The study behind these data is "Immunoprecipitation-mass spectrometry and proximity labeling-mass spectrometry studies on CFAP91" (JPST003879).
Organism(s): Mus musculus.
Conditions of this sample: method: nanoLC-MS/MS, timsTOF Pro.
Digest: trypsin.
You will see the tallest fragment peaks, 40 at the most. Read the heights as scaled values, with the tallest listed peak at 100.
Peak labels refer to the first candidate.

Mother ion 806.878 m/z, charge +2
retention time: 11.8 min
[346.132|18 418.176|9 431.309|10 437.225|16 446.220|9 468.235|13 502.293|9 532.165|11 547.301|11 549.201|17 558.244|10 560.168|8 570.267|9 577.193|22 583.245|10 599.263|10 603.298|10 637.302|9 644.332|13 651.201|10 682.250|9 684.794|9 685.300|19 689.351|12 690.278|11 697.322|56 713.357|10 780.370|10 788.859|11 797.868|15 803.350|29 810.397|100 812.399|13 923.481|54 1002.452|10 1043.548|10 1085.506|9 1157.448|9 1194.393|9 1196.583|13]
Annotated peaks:
y5	697.322
y6	810.397
y7	923.481
y9	1196.583
b5	577.193
b6	690.278
b7	803.350
y11-H2O++	689.351
b5-NH3	560.168
prec-H2O++	797.868
ID: C[Carbamidomethyl]GQAC[Carbamidomethyl]LLLTEYER
Estimated confidence: 90%
Mods: carbamidomethylation on C1 and carbamidomethylation on C5; Calculated mass: 1611.7385 Da; Matched intensity: 49%; Bonds covered: 5 of 12; Organism: Mus musculus; Stretches of unproven order: C1-A4, T9-R13